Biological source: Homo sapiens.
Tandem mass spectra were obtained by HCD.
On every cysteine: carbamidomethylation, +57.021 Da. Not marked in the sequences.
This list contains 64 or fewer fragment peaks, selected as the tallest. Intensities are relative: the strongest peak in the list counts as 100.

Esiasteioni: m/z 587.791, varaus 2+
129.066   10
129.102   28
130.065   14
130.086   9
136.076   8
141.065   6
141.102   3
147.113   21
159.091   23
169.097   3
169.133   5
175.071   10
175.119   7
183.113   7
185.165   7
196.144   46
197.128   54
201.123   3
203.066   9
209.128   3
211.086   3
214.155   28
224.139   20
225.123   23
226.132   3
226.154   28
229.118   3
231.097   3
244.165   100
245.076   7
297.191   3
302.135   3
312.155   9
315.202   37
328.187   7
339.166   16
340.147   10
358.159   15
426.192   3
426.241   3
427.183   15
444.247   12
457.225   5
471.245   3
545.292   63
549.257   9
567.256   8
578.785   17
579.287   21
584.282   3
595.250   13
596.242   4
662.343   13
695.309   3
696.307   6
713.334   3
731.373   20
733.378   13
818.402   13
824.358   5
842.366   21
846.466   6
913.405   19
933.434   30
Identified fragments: y1 +K at 147.113, y2 +P at 244.165, y3 +A at 315.202, y4 +E at 444.247, y5 +T at 545.292, y6 +W at 731.373, y7 +S at 818.402, y8 +D at 933.434, y1-H2O at 129.102, y1-NH3 at 130.086, y2-H2O at 226.154, y3-H2O at 297.191, b2-H2O at 224.139, b2-NH3 at 225.123, b3-H2O at 339.166, b3-NH3 at 340.147, b4-NH3 at 427.183, b7-H2O at 842.366, b8-H2O at 913.405, a2 at 214.155, precursor-H2O²⁺ at 578.785, AP-CO internal at 141.102, AP internal at 169.097, DS-CO internal at 175.071, LD-CO internal at 201.123, DS internal at 203.066, LD internal at 229.118, TE internal at 231.097, TEA internal at 302.135, Imm-W at 159.091, precursor-H2O²⁺ 13C at 579.287
Peptide call: QLDSWTEAPK
How sure: near certain
Other candidates: none close
Elemental formula: C52H79N13O18
Intensity explained: 66%
Protein match: Phagosome assembly factor 1 (PHAF1, Q9BSU1)
Organism: Homo sapiens